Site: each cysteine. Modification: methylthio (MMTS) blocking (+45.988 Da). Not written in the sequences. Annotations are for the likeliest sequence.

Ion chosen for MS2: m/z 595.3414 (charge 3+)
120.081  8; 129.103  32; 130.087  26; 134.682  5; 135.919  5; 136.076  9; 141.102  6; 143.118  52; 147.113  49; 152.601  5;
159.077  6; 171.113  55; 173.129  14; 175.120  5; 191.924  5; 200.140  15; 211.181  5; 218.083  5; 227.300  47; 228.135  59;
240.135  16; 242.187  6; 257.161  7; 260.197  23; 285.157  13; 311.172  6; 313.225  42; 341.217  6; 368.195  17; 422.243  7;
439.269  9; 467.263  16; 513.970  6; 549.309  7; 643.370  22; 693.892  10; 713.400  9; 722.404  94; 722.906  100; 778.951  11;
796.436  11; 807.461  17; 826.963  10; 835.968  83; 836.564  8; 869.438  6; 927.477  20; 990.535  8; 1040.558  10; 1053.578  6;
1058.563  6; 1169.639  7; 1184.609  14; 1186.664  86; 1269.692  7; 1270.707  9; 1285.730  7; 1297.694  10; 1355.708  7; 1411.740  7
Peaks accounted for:
mz,ion
129.103,y1-H2O
130.087,y1-NH3
143.118,a2
147.113,y1
159.077,internal-GT
171.113,b2
200.140,a3
228.135,b3
242.187,y2-H2O
260.197,y2
285.157,internal-GGIG
313.225,a4
341.217,b4
467.263,y8++
549.309,y5
643.370,y12++
693.892,y13++
713.400,y14-H2O++
722.404,y14++
722.906,y14++ isotope
778.951,y15++
807.461,y16++
826.963,y17-H2O++
835.968,y17++
990.535,y9
1169.639,y11-NH3
1186.664,y11
1285.730,y12
Possible peptides: {"IGGIGTVPVGRVETGMIK": 0.99}
PTMs: none; Elemental formula: C78H138N22O23S; Monoisotopic mass: 1783.0026 Da; Share of listed intensity explained: 74%; Cleavages seen: 12 of 17

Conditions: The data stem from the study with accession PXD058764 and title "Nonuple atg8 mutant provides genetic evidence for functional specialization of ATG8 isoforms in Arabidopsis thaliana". Sampled organism(s): Arabidopsis thaliana. The sample: strain: Col-0; material: seedlings, 7-day-old; extract: streptavidin pull-down of biotinylated proteins, on-bead trypsin digest. Enzyme used for proteolysis: trypsin. MS/MS on Orbitrap Exploris 480, fragmentation by HCD.